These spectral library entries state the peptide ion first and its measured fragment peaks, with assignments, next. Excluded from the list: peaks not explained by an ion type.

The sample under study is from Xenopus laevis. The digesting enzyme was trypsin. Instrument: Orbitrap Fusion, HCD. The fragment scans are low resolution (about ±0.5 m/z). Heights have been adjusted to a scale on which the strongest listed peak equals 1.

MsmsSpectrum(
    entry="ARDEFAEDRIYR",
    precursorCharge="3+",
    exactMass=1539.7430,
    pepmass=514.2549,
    productMz=[120.2, 136.1, 175.0, 211.1, 228.1, 304.3, 338.1, 343.0, 361.8, 451.2, 461.9, 472.1, 535.3, 545.6, 599.9, 619.2, 657.4, 683.9, 690.2, 705.3, 706.3, 819.2, 820.2, 934.3, 935.3],
    intensity=[0.070, 0.076, 0.227, 0.138, 0.079, 0.618, 0.099, 0.108, 1.000, 0.156, 0.087, 0.212, 0.225, 0.152, 0.242, 0.205, 0.518, 0.123, 0.161, 0.165, 0.083, 0.225, 0.111, 0.117, 0.064],
    ion=["F immonium", "Y immonium", "y1", "b2-NH3", "b2", "y4 2+", "y2", "b3", "y5 2+", "y3", "y7 2+", "b4", "y8 2+", "b9 2+", "y9 2+", "b5", "y10 2+", "b11 2+", "b6", "y5-NH3", "y5-NH3 iso1", "b7", "b7 iso1", "b8", "b8 iso1"]
)
Estimated confidence: 99%

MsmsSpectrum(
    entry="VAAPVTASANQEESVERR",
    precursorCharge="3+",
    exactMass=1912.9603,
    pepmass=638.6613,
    productMz=[143.1, 171.1, 175.1, 242.2, 331.1, 552.4, 558.5, 574.1, 652.9, 688.5, 738.9, 757.4, 788.5, 837.0, 872.6, 908.1],
    intensity=[0.144, 0.377, 0.112, 0.073, 0.055, 0.120, 0.218, 0.038, 0.129, 0.234, 1.000, 0.072, 0.454, 0.661, 0.181, 0.125],
    ion=["a2", "b2", "y1", "b3", "y2", "y15-H2O 3+", "y15 3+", "y9 2+", "y11 2+", "y12 2+", "y13 2+", "y6-H2O", "y14 2+", "y15 2+", "y16 2+", "y17 2+"]
)
Estimated confidence: 99%